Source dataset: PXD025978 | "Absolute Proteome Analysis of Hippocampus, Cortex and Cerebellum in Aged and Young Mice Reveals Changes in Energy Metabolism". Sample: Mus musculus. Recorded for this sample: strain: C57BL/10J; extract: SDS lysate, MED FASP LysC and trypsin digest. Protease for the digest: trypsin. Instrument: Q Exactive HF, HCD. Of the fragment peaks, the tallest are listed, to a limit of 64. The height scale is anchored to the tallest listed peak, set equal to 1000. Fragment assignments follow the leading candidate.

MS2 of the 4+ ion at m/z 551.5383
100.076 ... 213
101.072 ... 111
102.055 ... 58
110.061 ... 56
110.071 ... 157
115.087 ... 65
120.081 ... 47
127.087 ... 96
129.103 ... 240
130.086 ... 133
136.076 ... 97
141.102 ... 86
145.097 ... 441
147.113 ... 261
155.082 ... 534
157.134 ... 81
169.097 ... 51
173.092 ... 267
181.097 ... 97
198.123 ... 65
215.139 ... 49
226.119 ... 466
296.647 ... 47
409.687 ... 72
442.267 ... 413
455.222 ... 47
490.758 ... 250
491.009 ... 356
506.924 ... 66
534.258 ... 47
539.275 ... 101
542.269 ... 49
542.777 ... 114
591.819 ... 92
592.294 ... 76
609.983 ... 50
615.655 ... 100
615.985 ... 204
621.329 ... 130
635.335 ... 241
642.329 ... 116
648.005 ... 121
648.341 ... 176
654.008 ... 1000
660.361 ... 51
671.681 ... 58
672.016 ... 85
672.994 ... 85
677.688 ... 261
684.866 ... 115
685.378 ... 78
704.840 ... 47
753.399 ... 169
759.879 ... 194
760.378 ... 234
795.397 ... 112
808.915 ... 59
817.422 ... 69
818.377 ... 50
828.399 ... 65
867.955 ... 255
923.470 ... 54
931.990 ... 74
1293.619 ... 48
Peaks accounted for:
147.113 y1
442.267 y4
591.819 y10^2
635.335 y11^2
684.866 y12^2
753.399 y13^2
817.422 y14^2
867.955 y15^2
931.990 y16^2
654.008 y17^3
490.758 y17^4
677.688 y18^3
173.092 b2
129.103 y1-H2O
130.086 y1-NH3
808.915 y14-NH3^2
923.470 y16-NH3^2
155.082 b2-H2O
226.119 b3-H2O
818.377 b8-NH3
145.097 a2
141.102 int AP-CO
169.097 int AP
455.222 int PQTQ
101.072 Q immonium
102.055 E immonium
110.071 H immonium
491.009 y17^4 M+1
First choice: ATAPQTQHVSPMRQVEPPTK
Assignment confidence: 99%
Explained intensity: 65%; Bond coverage: 11 of 19; Source protein: Elongation factor 1-delta (Eef1d, P57776); Organism: Mus musculus; Measured neutral mass: 2202.124 Da